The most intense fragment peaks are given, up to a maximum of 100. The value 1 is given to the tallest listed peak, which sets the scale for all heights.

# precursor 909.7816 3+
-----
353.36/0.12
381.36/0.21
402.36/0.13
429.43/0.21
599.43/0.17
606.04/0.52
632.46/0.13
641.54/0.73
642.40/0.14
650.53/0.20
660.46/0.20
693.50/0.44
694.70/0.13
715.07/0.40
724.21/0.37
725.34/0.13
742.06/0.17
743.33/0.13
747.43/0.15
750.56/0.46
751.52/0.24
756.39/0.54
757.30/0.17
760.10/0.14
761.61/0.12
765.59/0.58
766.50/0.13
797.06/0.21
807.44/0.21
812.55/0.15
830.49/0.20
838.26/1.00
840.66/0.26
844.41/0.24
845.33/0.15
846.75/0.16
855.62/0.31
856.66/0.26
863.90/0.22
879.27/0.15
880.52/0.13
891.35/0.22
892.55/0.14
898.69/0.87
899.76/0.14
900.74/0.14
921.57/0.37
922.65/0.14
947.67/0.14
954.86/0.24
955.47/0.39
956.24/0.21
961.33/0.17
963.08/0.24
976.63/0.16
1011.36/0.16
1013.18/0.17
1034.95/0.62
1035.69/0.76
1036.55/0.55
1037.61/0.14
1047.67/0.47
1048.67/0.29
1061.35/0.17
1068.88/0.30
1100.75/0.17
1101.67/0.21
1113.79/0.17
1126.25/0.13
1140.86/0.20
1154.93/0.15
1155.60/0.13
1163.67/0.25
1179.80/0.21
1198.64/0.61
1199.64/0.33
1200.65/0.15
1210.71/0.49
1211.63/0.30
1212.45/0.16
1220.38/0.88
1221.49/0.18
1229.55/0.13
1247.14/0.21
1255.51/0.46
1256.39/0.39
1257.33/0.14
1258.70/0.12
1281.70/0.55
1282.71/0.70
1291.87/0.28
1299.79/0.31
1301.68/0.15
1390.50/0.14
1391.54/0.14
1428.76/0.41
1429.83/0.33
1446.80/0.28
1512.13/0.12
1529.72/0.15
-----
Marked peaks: y4+ (402.36); y6+ (660.46); y7+ (807.44); y8+ (921.57); y9+ (1035.69); y10+ (1198.64); y11+ (1299.79); y11++ (650.53); y12+ (1446.80); y12++ (724.21); b4+ (381.36); b8+ (750.56); b10+ (976.63); b11+ (1047.67); b12+ (1210.71); b12++ (606.04); b13+ (1281.70); b13++ (641.54); b14+ (1428.76); b14++ (715.07); b15++ (765.59); b18++ (961.33); b19++ (1034.95); b21++ (1163.67); b22++ (1220.38); b23++ (1255.51); b9-NH3+ (830.49); b13-H2O++ (632.46); a4+ (353.36); b8+ 13C (751.52); y8+ 13C (922.65); y9+ 13C (1036.55); b11+ 13C (1048.67); y10+ 13C (1199.64); b12+ 13C (1211.63); b14+ 13C (1429.83)
Proposed sequence: (pyro)-QIGVKPGSPEAYAFTYNNFEELAAK [confident, 99%]
PTMs: cyclisation to pyroglutamate on the N-terminus
Chemical formula: C126H183N29O39
Theoretical neutral mass: 2726.3228 Da
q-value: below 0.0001
Residues the ladder does not order: Q1-V4, K5-S8, P9-E10, A24-K25

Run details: Species in the dataset: Bathymodiolus thermophilus and Bathymodiolus azoricus. Experimental condition: material: gill tissue. Cleaved with trypsin. Expect fragment mass errors of up to 0.5 m/z.